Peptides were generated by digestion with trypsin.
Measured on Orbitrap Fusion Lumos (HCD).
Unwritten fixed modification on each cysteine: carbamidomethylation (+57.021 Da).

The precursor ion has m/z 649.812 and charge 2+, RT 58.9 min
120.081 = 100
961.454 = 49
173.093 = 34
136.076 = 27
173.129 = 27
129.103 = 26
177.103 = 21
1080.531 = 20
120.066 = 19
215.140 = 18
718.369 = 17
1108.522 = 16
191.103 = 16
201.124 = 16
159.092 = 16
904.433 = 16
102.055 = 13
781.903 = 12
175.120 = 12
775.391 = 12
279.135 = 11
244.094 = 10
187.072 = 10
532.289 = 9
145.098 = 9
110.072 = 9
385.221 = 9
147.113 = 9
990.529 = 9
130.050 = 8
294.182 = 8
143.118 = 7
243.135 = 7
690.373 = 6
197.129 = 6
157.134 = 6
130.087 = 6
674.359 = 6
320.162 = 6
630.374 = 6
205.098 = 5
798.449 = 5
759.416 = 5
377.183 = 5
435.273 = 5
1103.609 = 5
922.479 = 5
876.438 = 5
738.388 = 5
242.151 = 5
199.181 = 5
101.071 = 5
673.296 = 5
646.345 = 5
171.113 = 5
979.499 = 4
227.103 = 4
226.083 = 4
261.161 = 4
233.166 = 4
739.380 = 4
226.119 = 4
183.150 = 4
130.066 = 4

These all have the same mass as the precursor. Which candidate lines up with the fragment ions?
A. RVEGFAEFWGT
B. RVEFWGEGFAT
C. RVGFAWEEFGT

B (RVEFWGEGFAT).

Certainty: almost certain, 99%
What each peak is:
m/z 120.066: y1
m/z 191.103: y2
m/z 385.221: b3
m/z 532.289: b4
m/z 718.369: b5
m/z 775.391: b6
m/z 904.433: b7
m/z 961.454: b8
m/z 1108.522: b9
m/z 102.055: y1-H2O
m/z 173.093: y2-H2O
m/z 320.162: y3-H2O
m/z 377.183: y4-H2O
m/z 690.373: a5
m/z 876.438: a7
m/z 1080.531: a9
m/z 177.103: int. GF-CO
m/z 187.072: int. GE
m/z 205.098: int. GF
m/z 226.083: int. GEG-H2O
m/z 244.094: int. GEG
m/z 120.081: immonium F
m/z 159.092: immonium W